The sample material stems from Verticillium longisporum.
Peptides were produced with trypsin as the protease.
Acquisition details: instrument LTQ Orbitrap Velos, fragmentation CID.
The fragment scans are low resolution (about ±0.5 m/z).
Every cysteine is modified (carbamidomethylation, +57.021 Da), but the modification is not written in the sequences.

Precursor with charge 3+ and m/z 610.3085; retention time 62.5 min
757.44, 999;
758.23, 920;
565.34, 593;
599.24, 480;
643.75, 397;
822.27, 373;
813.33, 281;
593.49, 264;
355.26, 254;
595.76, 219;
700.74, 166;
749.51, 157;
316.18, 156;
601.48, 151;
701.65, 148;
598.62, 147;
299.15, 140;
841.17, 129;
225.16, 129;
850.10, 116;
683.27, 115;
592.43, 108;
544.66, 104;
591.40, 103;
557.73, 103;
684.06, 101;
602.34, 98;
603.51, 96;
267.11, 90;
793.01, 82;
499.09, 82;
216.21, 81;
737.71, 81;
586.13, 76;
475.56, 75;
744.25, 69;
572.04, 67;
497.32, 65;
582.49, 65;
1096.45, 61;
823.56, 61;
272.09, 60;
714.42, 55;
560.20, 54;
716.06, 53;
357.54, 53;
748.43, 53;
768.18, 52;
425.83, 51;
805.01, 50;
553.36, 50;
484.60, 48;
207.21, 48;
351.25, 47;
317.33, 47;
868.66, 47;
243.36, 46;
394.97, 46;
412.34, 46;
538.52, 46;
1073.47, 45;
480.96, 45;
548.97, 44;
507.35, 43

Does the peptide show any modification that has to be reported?
No, there is none to report.

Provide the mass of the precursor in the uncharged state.
It is 1827.904 Da, since (m/z − 1.00728) × 3 gives that value.

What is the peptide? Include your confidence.
WELDGVEHFIEVVEK (0.99)

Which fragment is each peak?
357.54	y3-H2O+
544.66	b4+
557.73	b9++
565.34	y9++
601.48	b5+
643.75	y11++
700.74	b6+
757.44	y13++
813.33	y14-H2O++
822.27	y14++

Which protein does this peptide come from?
Peptidase M1 leukotriene A4 hydrolase/aminopeptidase C-terminal domain-containing protein (BN1723_005725, A0A0G4NB30), residues 36 to 50 (not unique: other genes encoding it, 4).

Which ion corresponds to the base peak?
Peak m/z 757.44 -> y13++: the last 13 residues (LDGVEHFIEVVEK), charge 2+.

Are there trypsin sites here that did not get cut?
None were missed.

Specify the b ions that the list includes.
b4, b5, b6 and b9.